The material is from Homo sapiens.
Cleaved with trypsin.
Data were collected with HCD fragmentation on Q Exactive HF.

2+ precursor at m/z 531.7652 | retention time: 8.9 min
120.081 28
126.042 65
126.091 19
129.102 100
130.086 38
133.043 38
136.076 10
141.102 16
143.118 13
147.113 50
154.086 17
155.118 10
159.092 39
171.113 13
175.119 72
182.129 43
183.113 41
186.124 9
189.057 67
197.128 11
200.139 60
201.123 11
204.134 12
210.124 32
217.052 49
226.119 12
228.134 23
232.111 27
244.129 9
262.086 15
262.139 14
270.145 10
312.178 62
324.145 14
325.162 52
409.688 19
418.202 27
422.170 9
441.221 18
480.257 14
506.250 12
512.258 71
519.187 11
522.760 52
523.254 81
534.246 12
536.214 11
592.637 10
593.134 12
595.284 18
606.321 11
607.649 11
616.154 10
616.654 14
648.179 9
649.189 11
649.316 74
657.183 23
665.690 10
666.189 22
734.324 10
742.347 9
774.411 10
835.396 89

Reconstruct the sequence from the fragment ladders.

The precursor ion (m/z 531.7652, charge 2+) has a neutral mass of 1061.516 Da.

The y series is read from the C-terminus and starts from water plus a proton (19.018):
y1 175.119: +156.101 = R
y2 312.178: +137.059 = H
y3 441.221: +129.043 = E
y4 512.258: +71.037 = A
y5 649.316: +137.058 = H
y6 835.396: +186.080 = W
Spacing between the final y ion and MH+: 227.13 = possibly A + R, or L/I + N, or Q + V

Sequence with mass gaps: [gap 227.13]WHAEHR.

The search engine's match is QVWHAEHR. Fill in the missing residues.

227.13: QV, 227.127 by calculation
Peptide mass: 1061.516 Da (calculated).

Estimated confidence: firm
Peak assignments: y6 at 835.40 | parent-NH3++ at 523.25 | y5 at 649.32 | y1 at 175.12 | y4 at 512.26 | y2 at 312.18 | a2 at 200.14 | y5++ at 325.16 | parent-H2O++ at 522.76 | Imm-W at 159.09 | b2-H2O at 210.12 | y6++ at 418.20 | b2 at 228.13 | y6-NH3++ at 409.69 | y3 at 441.22 | int. WH at 324.15 | b4-NH3 at 534.25 | b6-NH3 at 734.32